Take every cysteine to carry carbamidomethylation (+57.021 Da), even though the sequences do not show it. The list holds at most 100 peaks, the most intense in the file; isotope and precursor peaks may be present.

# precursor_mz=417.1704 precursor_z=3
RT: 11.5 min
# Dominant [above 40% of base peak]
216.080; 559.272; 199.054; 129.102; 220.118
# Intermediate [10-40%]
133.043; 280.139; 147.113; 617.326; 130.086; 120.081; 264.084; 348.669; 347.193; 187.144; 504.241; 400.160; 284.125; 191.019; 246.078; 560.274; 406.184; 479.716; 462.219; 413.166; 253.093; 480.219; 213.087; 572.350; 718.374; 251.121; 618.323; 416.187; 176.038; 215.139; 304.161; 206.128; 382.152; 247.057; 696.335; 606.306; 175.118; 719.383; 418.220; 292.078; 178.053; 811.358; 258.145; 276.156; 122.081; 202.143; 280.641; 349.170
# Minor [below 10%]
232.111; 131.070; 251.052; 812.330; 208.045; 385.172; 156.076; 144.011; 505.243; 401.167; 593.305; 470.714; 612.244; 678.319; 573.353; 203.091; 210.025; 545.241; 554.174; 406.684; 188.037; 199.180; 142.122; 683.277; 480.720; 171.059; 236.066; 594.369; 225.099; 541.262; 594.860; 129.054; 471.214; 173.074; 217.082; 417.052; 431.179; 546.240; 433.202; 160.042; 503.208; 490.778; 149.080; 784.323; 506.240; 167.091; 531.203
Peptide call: CMFDHPDAEK (99%)
Modified residues: only the fixed ones; Elemental formula: C52H76N14O18S2; Precursor error: -0.8 ppm; Matched intensity: 46%; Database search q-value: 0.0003; Organism: Mus musculus; Precursor neutral mass: 1248.489 Da; Residues the ladder does not order: none
Peak labels: 147.113 y1 +K, 276.156 y2 +E, 347.193 y3 +A, 462.219 y4 +D, 559.272 y5 +P, 280.139 y5++, 696.335 y6 +H, 348.669 y6++, 811.358 y7 +D, 406.184 y7++, 479.716 y8++ +F, 545.241 y9++ +M, 292.078 b2 +CM, 554.174 b4 +FD, 129.102 y1-H2O, 130.086 y1-NH3, 258.145 y2-H2O, 541.262 y5-H2O, 678.319 y6-H2O, 470.714 y8-H2O++, 133.043 a1, 264.084 a2, 284.125 PDA internal, 400.160 FDH internal, 413.166 PDAE internal, 531.203 MFDH internal, 120.081 immonium F, 280.641 y5++ isotope, 349.170 y6++ isotope, 401.167 FDH internal isotope, 406.684 y7++ isotope, 471.214 y8-H2O++ isotope, 480.219 y8++ isotope, 480.720 y8++ 2nd isotope, 560.274 y5 isotope

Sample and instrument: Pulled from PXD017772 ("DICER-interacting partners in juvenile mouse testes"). Biological source: Mus musculus. Experimental condition: material: testis lysate; time: 17-18 days postpartum; treatment: anti-DICER immunoprecipitation; extract: immunoprecipitate, on-bead trypsin digest. Protease used: trypsin. Which instrument and fragmentation? Q Exactive HF-X and HCD.